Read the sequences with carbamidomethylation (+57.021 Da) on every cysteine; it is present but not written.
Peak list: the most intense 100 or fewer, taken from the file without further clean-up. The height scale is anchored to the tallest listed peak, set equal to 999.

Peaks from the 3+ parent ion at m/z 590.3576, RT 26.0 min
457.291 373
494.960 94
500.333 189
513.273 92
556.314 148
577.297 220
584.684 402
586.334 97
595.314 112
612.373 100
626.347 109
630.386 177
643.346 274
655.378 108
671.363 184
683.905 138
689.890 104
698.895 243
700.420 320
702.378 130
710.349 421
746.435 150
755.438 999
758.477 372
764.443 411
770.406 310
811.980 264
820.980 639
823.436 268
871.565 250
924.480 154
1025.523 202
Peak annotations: y5 630.386, y6 758.477, y7 871.565, y8^2 500.333, y12^2 700.420, y13^2 764.443, y14^2 820.980, b5 556.314, b6 655.378, b7 770.406, b12^2 698.895, b13^2 755.438, b14^2 811.980, y5-H2O 612.373, b11-NH3^2 626.347, b12-H2O^2 689.890, b13-H2O^2 746.435, precursor-NH3^3 584.684
Proposed peptide: KLQGEVDKLKEQILK (confidence 0.99)
Elemental formula: C79H141N21O24
Theoretical neutral mass: 1768.0458 Da
Share of listed intensity explained: 66%
Bonds covered: 12 of 14
Observed mass: 1768.051 Da
Residues whose order the peaks leave open: G4-E5, E11-Q12

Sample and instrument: Biological source: Arabidopsis thaliana. Sample conditions: material: rosette leaf, StrepTactin affinity eluate. Digestion was done with trypsin. Instrument: Q Exactive.